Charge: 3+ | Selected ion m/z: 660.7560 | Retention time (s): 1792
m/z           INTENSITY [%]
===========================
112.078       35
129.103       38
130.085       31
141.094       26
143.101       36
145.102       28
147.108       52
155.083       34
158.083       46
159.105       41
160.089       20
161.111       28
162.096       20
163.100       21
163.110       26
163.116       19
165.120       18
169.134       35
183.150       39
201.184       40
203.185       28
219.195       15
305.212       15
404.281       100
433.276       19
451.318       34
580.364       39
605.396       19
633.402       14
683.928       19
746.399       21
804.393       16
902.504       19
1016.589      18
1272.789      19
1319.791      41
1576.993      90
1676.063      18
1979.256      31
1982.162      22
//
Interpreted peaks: 305.212 intact tag, 404.281 b1, 451.318 y1, 580.364 y2, 633.402 y6 2+, 683.928 y7 2+, 1576.993 y9
What it could be:
1. [iTRAQ8plex]-VPLTGPVK[iTRAQ8plex]EK[iTRAQ8plex] (0.99)
Formula: C70[13C]21H158N21[15N]3O23 | Monoisotopic mass: 1979.2547 Da | Precursor mass error: -4.3 ppm | Explained intensity: 25% | Bonds covered: 5 of 9 | Source protein: Sarcoplasmic/endoplasmic reticulum calcium ATPase 1 (Atp2a1, Q8R429) | Taxon: Mus musculus | Observed mass: 1979.246 Da | Stretches of unproven order: P2-L3, G5-K8

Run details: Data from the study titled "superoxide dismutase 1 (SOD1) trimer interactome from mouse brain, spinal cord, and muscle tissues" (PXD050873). organism=Mus musculus. The protein sample was treated with trypsin for digestion. Acquisition instrument: 5800 TOF/TOF.